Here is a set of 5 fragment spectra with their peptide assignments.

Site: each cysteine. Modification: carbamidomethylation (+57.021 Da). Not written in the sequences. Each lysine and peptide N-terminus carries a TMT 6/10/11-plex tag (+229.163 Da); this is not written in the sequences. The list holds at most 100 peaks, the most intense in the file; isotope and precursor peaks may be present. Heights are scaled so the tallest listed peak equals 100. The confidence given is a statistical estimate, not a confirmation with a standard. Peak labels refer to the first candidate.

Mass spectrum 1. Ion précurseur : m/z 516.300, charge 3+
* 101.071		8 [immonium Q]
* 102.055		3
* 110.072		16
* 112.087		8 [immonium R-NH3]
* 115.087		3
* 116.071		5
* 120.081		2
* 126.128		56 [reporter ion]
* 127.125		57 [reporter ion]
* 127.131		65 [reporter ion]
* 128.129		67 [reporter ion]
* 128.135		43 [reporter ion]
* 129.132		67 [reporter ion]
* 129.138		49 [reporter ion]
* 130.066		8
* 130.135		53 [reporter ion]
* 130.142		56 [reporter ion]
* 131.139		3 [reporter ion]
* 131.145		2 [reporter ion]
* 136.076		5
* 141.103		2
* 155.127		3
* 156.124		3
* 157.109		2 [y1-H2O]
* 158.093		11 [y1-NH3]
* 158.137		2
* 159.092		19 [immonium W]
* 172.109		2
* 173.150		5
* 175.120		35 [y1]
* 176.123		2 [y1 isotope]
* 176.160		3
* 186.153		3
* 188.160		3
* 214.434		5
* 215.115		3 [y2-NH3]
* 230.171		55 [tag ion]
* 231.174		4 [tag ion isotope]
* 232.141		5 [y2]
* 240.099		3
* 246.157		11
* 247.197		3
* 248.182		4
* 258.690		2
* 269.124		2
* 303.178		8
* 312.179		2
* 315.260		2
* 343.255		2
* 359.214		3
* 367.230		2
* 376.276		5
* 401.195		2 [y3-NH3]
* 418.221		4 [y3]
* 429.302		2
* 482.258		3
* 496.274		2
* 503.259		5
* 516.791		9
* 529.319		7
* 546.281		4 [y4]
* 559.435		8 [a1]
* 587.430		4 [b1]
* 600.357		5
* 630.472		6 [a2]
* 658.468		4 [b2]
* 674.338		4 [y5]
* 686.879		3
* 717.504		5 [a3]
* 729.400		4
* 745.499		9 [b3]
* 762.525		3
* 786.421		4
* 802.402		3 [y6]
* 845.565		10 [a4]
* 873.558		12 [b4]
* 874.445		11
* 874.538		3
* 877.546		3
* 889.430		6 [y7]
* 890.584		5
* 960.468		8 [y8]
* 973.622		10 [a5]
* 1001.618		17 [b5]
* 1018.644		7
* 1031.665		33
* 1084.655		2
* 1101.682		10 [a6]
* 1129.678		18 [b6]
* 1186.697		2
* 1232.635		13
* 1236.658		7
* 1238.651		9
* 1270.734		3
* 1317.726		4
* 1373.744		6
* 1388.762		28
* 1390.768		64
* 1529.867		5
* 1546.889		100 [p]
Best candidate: KASQQQWGR
Estimated confidence: 0.99
Runners-up: -
Calculated mass: 1545.8782 Da
Matched intensity: 71%
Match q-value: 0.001
Protein: Serine/threonine-protein kinase 33 (STK33, Q9BYT3)
Protein positions: 85-93
Protein's organism: Homo sapiens
Precursor neutral mass: 1545.878 Da

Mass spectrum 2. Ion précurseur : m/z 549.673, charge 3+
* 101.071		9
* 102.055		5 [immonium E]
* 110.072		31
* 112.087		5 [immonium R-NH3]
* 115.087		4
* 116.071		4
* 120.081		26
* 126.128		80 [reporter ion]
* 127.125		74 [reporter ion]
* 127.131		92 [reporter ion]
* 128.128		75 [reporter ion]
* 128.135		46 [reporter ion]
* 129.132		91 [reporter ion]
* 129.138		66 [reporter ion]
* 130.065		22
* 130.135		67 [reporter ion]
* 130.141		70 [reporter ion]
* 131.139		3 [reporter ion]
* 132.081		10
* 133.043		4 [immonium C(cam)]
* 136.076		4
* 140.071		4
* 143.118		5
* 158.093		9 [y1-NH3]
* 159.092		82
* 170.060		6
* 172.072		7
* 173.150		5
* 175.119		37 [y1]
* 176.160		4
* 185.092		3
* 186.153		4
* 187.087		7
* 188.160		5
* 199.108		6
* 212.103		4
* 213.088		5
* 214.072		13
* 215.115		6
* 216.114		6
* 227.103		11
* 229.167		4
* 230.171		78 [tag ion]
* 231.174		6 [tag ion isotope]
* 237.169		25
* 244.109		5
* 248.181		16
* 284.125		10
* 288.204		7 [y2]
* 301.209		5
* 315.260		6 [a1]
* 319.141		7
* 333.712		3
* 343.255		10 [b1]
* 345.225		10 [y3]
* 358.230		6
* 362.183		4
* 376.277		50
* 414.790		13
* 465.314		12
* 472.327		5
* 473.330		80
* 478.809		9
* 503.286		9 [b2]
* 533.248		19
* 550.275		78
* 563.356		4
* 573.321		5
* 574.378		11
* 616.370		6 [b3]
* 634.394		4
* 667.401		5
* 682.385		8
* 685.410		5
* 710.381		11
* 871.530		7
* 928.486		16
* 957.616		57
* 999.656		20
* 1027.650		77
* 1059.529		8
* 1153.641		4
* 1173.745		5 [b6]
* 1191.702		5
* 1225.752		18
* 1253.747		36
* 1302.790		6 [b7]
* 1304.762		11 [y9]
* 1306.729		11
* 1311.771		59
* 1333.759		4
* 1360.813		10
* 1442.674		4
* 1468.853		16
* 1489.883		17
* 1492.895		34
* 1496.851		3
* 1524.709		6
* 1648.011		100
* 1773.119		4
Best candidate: ICIVTKEGIR
Estimated confidence: 0.90
Runners-up: -
Calculated mass: 1645.9955 Da
Matched intensity: 42%
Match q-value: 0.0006
Protein: Proteasome subunit beta type-1 (PSMB1, P20618)
Protein positions: 223-232
Protein's organism: Homo sapiens
Precursor neutral mass: 1645.997 Da

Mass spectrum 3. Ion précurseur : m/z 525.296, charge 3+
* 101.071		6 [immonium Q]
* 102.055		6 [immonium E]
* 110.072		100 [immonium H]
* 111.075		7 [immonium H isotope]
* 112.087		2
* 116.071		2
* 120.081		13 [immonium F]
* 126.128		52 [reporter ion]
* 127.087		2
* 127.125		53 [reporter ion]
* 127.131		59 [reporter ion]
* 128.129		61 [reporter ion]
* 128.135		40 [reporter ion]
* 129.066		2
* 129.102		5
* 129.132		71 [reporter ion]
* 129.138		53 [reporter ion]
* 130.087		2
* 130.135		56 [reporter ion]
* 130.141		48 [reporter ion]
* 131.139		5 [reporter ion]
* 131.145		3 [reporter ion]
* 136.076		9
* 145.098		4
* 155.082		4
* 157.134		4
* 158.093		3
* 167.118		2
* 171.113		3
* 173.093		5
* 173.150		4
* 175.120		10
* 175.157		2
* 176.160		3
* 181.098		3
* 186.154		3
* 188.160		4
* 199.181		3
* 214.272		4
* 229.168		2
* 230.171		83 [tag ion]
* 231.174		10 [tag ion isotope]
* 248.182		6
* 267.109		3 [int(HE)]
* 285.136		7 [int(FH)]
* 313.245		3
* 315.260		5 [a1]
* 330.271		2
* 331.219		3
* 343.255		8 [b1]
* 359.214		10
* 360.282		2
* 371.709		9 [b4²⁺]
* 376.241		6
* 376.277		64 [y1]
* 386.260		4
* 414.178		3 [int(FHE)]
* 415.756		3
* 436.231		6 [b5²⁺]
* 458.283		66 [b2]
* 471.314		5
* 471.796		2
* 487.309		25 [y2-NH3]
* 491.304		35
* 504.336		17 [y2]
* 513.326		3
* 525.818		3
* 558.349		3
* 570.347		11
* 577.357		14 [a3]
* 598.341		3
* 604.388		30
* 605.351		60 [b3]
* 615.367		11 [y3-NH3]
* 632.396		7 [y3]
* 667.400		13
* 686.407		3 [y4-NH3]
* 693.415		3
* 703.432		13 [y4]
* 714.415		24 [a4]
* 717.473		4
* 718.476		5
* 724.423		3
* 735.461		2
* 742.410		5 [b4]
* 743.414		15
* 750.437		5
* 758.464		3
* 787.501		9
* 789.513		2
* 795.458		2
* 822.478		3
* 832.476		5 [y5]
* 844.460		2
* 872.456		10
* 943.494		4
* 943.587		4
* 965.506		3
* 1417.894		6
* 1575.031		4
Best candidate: LDFHEAQQK
Estimated confidence: 0.99
Runners-up: -
Calculated mass: 1572.8666 Da
Matched intensity: 77%
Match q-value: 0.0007
Protein: Zinc finger protein 638 (ZNF638, Q14966)
Protein positions: 87-95
Protein's organism: Homo sapiens
Precursor neutral mass: 1572.866 Da

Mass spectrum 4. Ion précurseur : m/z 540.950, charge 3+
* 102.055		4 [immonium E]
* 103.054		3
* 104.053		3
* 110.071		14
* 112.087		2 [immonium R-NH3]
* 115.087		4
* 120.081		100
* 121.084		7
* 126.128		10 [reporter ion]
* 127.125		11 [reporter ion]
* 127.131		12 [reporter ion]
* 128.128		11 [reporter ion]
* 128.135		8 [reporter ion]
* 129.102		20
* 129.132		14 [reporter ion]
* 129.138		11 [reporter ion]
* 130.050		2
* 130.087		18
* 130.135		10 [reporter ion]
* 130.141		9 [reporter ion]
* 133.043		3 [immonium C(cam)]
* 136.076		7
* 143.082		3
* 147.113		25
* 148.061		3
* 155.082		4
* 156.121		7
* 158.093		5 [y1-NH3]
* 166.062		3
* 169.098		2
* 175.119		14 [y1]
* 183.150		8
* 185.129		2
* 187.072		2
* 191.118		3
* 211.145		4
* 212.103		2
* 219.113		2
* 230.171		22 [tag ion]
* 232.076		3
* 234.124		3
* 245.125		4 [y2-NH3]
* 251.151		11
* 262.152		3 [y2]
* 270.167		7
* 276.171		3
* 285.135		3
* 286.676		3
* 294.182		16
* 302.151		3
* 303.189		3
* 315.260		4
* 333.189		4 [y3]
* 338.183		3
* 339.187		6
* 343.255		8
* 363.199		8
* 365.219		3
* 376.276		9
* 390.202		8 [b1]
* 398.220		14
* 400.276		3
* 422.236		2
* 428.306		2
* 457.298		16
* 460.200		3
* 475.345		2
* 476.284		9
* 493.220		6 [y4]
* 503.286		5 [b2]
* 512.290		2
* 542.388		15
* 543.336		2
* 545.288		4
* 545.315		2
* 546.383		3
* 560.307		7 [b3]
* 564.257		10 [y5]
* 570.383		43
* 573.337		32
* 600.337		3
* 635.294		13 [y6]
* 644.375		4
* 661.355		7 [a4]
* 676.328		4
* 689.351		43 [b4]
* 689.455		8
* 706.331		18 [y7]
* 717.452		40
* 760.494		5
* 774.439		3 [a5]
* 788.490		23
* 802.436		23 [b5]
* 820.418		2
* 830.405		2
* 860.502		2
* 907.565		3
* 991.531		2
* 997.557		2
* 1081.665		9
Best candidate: CLGELLAAACASR
Estimated confidence: 0.99
Runners-up: -
Calculated mass: 1619.8326 Da
Matched intensity: 33%
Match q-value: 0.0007
Protein: Suppressor APC domain-containing protein 2 (SAPCD2, Q86UD0)
Protein positions: 301-313
Protein's organism: Homo sapiens
Precursor neutral mass: 1619.828 Da

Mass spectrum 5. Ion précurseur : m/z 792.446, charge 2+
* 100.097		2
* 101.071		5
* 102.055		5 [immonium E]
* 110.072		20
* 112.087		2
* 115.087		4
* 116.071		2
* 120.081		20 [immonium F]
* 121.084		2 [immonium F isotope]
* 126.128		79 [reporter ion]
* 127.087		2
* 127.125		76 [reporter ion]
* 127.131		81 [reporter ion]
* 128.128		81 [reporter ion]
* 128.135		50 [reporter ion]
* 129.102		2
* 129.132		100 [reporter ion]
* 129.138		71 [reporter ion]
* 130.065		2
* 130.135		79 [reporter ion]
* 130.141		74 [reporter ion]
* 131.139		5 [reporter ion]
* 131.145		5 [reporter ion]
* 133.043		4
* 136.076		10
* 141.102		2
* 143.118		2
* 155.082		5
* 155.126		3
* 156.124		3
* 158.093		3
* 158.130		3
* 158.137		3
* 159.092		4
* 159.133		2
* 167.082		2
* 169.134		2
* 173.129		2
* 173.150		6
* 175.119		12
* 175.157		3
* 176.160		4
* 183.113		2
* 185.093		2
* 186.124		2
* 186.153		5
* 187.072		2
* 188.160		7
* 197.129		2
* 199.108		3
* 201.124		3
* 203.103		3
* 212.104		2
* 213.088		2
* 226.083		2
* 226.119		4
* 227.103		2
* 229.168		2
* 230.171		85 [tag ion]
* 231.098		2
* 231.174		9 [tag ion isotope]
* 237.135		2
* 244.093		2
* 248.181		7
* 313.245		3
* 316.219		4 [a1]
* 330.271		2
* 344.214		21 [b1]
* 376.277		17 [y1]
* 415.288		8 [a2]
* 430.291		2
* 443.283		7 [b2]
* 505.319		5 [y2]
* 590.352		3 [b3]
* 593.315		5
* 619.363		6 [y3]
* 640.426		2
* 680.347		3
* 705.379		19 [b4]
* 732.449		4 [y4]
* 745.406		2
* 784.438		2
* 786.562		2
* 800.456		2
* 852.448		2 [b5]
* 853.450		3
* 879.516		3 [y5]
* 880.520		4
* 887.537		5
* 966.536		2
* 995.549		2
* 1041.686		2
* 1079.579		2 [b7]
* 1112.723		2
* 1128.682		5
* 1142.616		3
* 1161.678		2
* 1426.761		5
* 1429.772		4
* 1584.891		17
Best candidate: NVFDFLNEK
Estimated confidence: 0.99
Runners-up: -
Calculated mass: 1582.8761 Da
Matched intensity: 79%
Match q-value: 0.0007
Protein: Zinc finger CCCH-type with G patch domain-containing protein (ZGPAT, Q8N5A5)
Protein positions: 413-421
Protein's organism: Homo sapiens
Precursor neutral mass: 1582.877 Da

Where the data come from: Sample from Homo sapiens. Tryptic digestion, TMT 10-plex labelling of eight samples, pooling, basic reversed-phase HPLC into 12 fractions; each fraction analysed directly for proteome and after phosphopeptide enrichment; HCD on Q Exactive HF-X; MaxQuant/Andromeda peak lists. Protein digestion was performed with trypsin. Source instrument: Q Exactive HF-X. These are deconvoluted peaks, so an ion of higher charge, the precursor included, can appear at its 1+ m/z.